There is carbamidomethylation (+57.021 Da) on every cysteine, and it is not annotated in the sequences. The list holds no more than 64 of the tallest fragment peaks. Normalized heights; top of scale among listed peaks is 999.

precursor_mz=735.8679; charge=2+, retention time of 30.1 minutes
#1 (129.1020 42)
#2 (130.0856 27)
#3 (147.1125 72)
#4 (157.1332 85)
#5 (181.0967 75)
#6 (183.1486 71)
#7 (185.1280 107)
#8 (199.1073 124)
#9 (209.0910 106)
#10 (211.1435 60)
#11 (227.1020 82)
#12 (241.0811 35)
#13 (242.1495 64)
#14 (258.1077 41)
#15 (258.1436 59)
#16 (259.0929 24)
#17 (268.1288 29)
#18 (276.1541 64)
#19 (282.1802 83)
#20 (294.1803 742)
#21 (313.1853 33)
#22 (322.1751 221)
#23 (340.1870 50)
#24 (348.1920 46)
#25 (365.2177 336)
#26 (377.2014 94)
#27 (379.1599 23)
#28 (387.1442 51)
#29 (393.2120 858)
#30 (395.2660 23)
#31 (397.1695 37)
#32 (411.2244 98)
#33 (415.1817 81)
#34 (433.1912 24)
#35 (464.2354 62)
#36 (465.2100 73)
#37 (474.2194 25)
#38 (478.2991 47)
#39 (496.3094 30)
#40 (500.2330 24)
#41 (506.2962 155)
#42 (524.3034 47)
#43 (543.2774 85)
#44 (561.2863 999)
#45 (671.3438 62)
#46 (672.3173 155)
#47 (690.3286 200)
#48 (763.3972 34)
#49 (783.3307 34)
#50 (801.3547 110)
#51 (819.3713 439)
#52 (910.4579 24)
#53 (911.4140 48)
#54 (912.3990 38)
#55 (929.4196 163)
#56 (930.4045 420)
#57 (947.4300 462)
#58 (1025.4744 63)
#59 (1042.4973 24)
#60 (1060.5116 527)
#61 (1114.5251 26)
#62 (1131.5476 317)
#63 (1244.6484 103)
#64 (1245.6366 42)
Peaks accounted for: y(1)-H2O = 129.1020 | y(1)-NH3 = 130.0856 | y(1) = 147.1125 | int. LA-CO = 157.1332 | int. PL-CO = 183.1486 | int. LA = 185.1280 | a(2) = 199.1073 | b(2)-H2O = 209.0910 | int. PL = 211.1435 | b(2) = 227.1020 | int. EE-H2O = 241.0811 | int. LQ = 242.1495 | int. QE = 258.1077 | y(2)-H2O = 258.1436 | int. EE = 259.0929 | y(2) = 276.1541 | int. PLA = 282.1802 | int. ALQ = 313.1853 | b(3)-H2O = 322.1751 | b(3) = 340.1870 | y(3) = 377.2014 | b(4)-H2O = 393.2120 | int. PLAL = 395.2660 | b(4) = 411.2244 | int. EPST = 415.1817 | y(4) = 464.2354 | y(8)-H2O^2 = 465.2100 | y(8)^2 = 474.2194 | a(5) = 496.3094 | int. LQEE = 500.2330 | b(5)-H2O = 506.2962 | b(5) = 524.3034 | y(5)-H2O = 543.2774 | y(5) = 561.2863 | y(12)^2 = 671.3438 | y(6)-H2O = 672.3173 | y(6) = 690.3286 | b(7)-H2O = 763.3972 | y(7)-H2O = 801.3547 | y(7) = 819.3713 | b(8) = 910.4579 | y(8)-H2O = 929.4196 | y(8)-NH3 = 930.4045 | y(8) = 947.4300 | y(9)-H2O = 1042.4973 | y(9) = 1060.5116 | y(10)-NH3 = 1114.5251 | y(10) = 1131.5476 | y(11) = 1244.6484
Call: EPLALQEEPSTEK (99%)
Formula: C63H103N15O25; Explained intensity: 81%; Backbone bonds with an ion: 12 of 12; Neutral mass: 1469.721 Da

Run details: Fragmentation: HCD. Source: synthetic peptides.